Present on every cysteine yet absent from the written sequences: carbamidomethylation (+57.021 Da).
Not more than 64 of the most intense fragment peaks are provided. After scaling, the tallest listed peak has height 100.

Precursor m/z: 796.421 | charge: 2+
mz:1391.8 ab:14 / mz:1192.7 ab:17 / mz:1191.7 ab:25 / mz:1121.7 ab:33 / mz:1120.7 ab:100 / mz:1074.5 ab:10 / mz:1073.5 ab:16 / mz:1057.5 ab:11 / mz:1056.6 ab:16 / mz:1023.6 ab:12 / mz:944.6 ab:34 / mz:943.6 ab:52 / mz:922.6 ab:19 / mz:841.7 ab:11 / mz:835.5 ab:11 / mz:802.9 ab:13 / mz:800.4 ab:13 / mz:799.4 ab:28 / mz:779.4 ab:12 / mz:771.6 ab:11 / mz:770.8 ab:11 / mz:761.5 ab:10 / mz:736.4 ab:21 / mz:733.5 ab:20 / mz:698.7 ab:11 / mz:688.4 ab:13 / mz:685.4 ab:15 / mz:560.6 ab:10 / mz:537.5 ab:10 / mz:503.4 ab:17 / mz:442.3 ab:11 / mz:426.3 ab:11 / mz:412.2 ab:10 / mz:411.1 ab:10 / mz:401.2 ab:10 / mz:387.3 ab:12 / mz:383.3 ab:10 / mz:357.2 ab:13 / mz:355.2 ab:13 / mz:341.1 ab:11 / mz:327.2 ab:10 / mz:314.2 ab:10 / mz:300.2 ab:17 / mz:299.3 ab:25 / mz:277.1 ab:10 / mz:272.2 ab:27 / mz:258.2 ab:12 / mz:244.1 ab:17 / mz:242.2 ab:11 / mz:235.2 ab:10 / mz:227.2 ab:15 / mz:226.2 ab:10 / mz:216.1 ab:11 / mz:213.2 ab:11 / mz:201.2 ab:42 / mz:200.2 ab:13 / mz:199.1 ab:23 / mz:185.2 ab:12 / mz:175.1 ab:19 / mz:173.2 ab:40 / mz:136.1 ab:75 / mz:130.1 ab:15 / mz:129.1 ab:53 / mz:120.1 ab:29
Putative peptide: TVAEAPTSVSFDVIR, 99%
Mods: none; Elemental formula: C70H114N18O24; Explained intensity: 44%; Bonds covered: 11 of 14; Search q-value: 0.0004; Protein: Adhesion G-protein coupled receptor V1-like (A0A913YWJ2)
Ions assigned: 120.1 -> F immonium, 173.2 -> a2, 175.1 -> y1, 201.2 -> b2, 244.1 -> a3, 272.2 -> b3, 383.3 -> b4-18, 387.3 -> y3, 401.2 -> b4, 736.4 -> y6, 835.5 -> y7, 922.6 -> y8, 943.6 -> b10, 944.6 -> b10 13C, 1023.6 -> y9, 1120.7 -> y10, 1121.7 -> y10 13C, 1191.7 -> y11, 1192.7 -> y11 13C, 1391.8 -> y13

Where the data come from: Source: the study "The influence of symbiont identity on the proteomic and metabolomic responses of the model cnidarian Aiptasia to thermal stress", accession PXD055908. Organism: Exaiptasia diaphana. The study asks how the identity of the dinoflagellate symbiont (native Breviolum minutum versus non-native Symbiodinium microadriaticum or Durusdinium trenchii) shapes the host proteome and metabolome response of the anemone Aiptasia to heat stress. Inoculated anemones were kept at control temperature or ramped to 32 °C, with 5 replicate jars per symbiont and temperature, and the host fraction was analysed. Recorded for this sample: material: host tissue fraction (symbionts removed). Digestion protease: trypsin. MS2 spectra: HCD, acquired on Orbitrap Fusion Lumos. MS2 resolution: low (0.5 m/z tolerance).